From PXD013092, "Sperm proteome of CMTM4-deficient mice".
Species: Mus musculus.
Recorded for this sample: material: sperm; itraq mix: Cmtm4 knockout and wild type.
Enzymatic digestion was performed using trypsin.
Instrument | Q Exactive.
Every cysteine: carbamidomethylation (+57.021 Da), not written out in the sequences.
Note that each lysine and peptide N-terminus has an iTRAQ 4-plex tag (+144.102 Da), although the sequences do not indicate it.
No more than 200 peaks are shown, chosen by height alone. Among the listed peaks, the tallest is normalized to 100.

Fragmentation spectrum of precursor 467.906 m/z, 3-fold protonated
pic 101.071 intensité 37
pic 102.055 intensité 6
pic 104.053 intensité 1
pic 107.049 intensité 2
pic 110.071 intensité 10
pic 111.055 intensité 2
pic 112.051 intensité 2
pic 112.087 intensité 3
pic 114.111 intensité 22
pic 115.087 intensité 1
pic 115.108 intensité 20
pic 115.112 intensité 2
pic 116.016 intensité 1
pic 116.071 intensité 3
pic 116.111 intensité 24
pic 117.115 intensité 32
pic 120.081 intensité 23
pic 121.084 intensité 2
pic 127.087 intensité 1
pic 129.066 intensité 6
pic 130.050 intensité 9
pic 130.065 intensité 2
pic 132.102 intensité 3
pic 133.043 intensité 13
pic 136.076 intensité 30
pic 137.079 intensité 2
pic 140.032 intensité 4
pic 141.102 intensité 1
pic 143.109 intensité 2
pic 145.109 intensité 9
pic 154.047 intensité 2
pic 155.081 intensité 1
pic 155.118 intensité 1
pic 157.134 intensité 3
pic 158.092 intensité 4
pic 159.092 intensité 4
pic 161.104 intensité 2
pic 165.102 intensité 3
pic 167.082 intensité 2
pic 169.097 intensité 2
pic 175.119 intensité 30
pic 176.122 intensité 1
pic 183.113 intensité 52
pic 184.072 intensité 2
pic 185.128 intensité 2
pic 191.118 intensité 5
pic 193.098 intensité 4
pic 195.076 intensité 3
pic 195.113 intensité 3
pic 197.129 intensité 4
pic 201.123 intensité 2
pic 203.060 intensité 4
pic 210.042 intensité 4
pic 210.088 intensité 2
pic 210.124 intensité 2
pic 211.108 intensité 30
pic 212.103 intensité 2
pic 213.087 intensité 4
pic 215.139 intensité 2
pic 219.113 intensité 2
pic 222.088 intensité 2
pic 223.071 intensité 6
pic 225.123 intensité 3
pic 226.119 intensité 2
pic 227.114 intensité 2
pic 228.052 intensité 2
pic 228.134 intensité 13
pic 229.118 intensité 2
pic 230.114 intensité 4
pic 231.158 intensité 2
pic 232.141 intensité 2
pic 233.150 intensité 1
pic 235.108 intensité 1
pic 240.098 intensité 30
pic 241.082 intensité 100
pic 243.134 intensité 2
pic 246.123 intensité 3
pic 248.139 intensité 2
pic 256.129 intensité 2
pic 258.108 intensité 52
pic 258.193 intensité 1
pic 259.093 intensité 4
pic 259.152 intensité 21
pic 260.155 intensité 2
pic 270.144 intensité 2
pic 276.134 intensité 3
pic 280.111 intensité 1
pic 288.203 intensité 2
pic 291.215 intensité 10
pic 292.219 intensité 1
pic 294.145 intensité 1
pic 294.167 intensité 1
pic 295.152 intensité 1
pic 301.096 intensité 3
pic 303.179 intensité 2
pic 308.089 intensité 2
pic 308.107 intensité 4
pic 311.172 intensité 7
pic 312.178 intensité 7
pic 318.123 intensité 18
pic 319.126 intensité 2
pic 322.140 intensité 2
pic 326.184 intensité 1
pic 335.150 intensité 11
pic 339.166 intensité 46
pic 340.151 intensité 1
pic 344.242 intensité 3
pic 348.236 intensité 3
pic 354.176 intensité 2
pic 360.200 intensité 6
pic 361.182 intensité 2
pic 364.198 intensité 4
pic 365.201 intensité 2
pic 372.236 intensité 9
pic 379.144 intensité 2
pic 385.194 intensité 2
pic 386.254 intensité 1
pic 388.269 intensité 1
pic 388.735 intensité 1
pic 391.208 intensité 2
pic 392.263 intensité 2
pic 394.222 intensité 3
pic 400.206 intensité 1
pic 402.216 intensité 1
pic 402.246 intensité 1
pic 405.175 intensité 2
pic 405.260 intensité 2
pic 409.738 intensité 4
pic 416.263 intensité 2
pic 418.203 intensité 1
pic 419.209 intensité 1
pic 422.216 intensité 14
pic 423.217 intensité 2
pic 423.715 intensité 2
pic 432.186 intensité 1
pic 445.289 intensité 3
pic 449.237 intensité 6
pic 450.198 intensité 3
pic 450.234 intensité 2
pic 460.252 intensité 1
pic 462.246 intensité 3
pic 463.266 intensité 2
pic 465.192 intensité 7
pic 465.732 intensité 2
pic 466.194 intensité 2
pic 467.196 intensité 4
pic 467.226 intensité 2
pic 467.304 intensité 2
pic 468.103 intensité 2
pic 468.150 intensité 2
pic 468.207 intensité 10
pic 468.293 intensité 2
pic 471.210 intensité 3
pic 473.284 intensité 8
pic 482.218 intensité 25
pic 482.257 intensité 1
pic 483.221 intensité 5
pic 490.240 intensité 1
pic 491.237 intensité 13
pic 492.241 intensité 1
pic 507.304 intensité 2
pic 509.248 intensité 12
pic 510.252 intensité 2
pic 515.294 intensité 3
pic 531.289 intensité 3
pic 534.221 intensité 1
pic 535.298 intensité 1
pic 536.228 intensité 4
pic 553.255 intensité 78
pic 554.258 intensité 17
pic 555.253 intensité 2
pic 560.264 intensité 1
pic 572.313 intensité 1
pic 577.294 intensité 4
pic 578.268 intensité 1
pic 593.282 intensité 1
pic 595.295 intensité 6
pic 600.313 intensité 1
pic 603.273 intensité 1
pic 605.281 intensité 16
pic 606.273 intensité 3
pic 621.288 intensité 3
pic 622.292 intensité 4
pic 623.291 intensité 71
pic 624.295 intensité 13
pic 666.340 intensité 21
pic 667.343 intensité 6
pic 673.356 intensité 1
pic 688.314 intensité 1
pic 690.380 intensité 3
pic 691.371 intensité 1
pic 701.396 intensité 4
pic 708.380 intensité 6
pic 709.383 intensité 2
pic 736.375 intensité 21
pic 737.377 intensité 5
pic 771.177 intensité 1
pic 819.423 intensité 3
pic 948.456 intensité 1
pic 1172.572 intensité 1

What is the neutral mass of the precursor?
1400.696 Da; that is (m/z − 1.00728) times 3.

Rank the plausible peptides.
{"NYSNLLAFCR": "99%"}

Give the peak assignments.
immonium R-NH3 = 112.09, reporter = 114.11, reporter = 115.11, reporter = 115.11, reporter = 116.11, reporter = 117.12, immonium F = 120.08, immonium F isotope = 121.08, immonium C(cam) = 133.04, immonium Y = 136.08, immonium Y isotope = 137.08, intact tag = 145.11, y1-NH3 = 158.09, y1 = 175.12, y1 isotope = 176.12, a1 = 231.16, b1 = 259.15, b1 isotope = 260.16, y2-NH3 = 318.12, y2-NH3 isotope = 319.13, y2 = 335.15, int. AFC = 379.14, a2 = 394.22, b2 = 422.22, b2 isotope = 423.22, y3-NH3 = 465.19, y3-NH3 isotope = 466.19, y3 = 482.22, y3 isotope = 483.22, b3-H2O = 491.24, b3-H2O isotope = 492.24, b3 = 509.25, b3 isotope = 510.25, y4-NH3 = 536.23, y4 = 553.26, y4 isotope = 554.26, a4 = 595.30, b4-H2O = 605.28, b4 = 623.29, b4 isotope = 624.30, y5 = 666.34, y5 isotope = 667.34, a5 = 708.38, a5 isotope = 709.38, b5 = 736.38, b5 isotope = 737.38

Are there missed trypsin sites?
None present.

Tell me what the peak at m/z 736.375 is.
That's b5 at m/z 736.375, in other words the first 5 residues (NYSNL), charge 1+.

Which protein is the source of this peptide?
Metaxin-2 (Mtx2, O88441), residues 238 to 247.